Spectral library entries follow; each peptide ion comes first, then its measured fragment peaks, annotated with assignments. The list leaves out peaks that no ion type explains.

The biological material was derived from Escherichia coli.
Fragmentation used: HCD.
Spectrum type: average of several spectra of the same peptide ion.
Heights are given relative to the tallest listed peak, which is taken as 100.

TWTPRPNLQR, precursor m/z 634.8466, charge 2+
175.119 <100> y1; 288.134 <69> b2; 260.139 <63> a2; 863.484 <57> y7-NH3; 964.532 <35> y8-NH3; 627.357 <29> y5
1094.573 <17> b9; 389.181 <11> b3; 626.338 <11> precursor-NH3(2+); 440.759 <11> y7(2+); 625.840 <9> precursor-H2O(2+); 158.092 <9> y1-NH3
112.087 <9> imm R-NH3; 1066.579 <7> a9; 642.336 <7> b5; 325.187 <6> internal-PNL; 966.514 <6> b8; 212.103 <5> internal-PN
101.071 <5> imm Q; 432.245 <5> y7-NH3(2+); 159.092 <5> imm W
ID confidence: 0.99

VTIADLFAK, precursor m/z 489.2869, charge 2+
173.129 <100> a2; 664.367 <98> y6; 777.451 <64> y7; 187.144 <61> internal-TI-CO; 201.124 <61> b2; 120.081 <55> imm F
365.219 <54> y3; 478.303 <45> y4; 218.150 <43> y2; 878.499 <35> y8; 593.330 <33> y5; 147.113 <29> y1
129.102 <28> y1-H2O; 183.113 <26> b2-H2O; 130.087 <15> y1-NH3; 215.139 <15> internal-TI; 376.186 <14> internal-DLF; 385.245 <14> b4
261.160 <14> internal-LF; 157.134 <13> internal-IA-CO; 229.119 <12> internal-DL; 197.129 <11> internal-TI-H2O; 413.240 <11> internal-IADL; 296.196 <11> b3-H2O
401.207 <11> internal-TIAD; 185.129 <10> internal-IA; 233.165 <9> internal-LF-CO; 200.139 <8> y2-H2O; 332.197 <6> internal-LFA; 219.112 <6> internal-FA
187.071 <5> internal-AD
ID confidence: 0.99

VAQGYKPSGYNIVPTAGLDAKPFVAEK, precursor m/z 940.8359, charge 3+
1443.785 <100> y14; 722.396 <92> y14(2+); 583.285 <70> b11(2+); 1165.563 <53> b11; 1377.717 <36> b13; 639.827 <34> b12(2+)
690.381 <31> y6; 1278.648 <25> b12; 129.102 <20> y1-H2O; 1174.645 <20> y11; 889.513 <19> y8; 1004.541 <17> y9
519.258 <12> b5; 171.113 <11> b2; 299.172 <11> b3; 1051.517 <11> b10; 555.276 <11> internal-PTAGLD; 771.928 <11> y15(2+)
574.772 <11> b11-NH3(2+); 347.192 <8> y3; 147.113 <8> y1; 623.343 <8> y12(2+); 1087.572 <8> y21(2+); 101.071 <8> imm Q
136.076 <7> imm Y; 1425.765 <7> y14-H2O; 632.305 <6> internal-PSGYNI; 818.477 <6> y7; 491.260 <6> a5; 713.386 <6> y14-H2O(2+)
1117.615 <6> y10; 327.166 <5> internal-PTAG; 587.827 <5> y11(2+); 631.314 <5> b12-NH3(2+); 689.360 <5> b13(2+); 440.250 <5> internal-PTAGL
143.118 <5> a2; 356.193 <5> b4; 1360.693 <4> b13-NH3; 673.867 <4> y13(2+)
ID confidence: 0.99

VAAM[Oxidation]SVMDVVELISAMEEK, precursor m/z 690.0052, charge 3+
694.307 <100> y6; 171.113 <68> b2; 242.150 <65> b3; 258.145 <61> y2-H2O; 821.352 <60> b8; 102.055 <58> imm E
807.392 <50> y7; 143.118 <47> a2; 147.113 <46> y1; 129.102 <45> y1-H2O; 536.238 <43> y4; 387.188 <40> y3-H2O
276.156 <38> y2; 607.275 <38> y5; 104.053 <31> imm M; 405.198 <28> y3; 130.087 <27> y1-NH3; 575.288 <23> b6
458.209 <23> b5-H2O; 1049.523 <22> y9; 557.278 <21> b6-H2O; 419.161 <19> internal-SAME; 389.186 <19> b4; 314.172 <19> internal-DVV
ID confidence: 0.99

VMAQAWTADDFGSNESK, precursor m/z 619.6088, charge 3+
147.113 <100> y1; 621.284 <86> y6; 129.102 <78> y1-H2O; 130.086 <43> y1-NH3; 203.121 <42> a2; 231.116 <28> b2
768.351 <28> y7; 159.092 <28> imm W; 998.407 <27> y9; 234.144 <22> y2; 345.176 <20> y3-H2O; 1069.444 <20> y10
564.263 <18> y5; 477.231 <16> y4; 501.249 <14> b5; 173.092 <13> y3-H2O(2+); 770.365 <12> b7-H2O
ID confidence: 0.99

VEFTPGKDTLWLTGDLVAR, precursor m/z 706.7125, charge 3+
731.407 <100> y7; 159.092 <73> imm W; 120.081 <62> imm F; 229.119 <60> b2; 201.124 <57> a2; 630.359 <56> y6
844.491 <51> y8; 458.310 <34> y4; 612.337 <32> internal-PGKDTL; 1030.571 <31> y9; 175.120 <27> y1; 821.454 <18> y15(2+)
283.177 <15> internal-PGK; 1088.565 <15> b10; 249.124 <13> internal-FT; 573.339 <12> y5; 376.188 <11> b3; 221.129 <11> internal-FT-CO
345.226 <8> y3; 246.157 <8> y2; 155.082 <8> internal-PG; 398.205 <8> internal-PGKD; 1359.730 <7> y12; 171.113 <7> internal-VA
274.104 <7> internal-TGD; 975.479 <7> b9; 477.236 <7> b4; 186.124 <6> internal-GK; 812.446 <6> y15-H2O(2+); 1244.701 <6> y11
1143.656 <6> y10; 826.481 <6> y8-H2O; 158.093 <5> y1-NH3; 159.078 <4> internal-TG
ID confidence: 0.99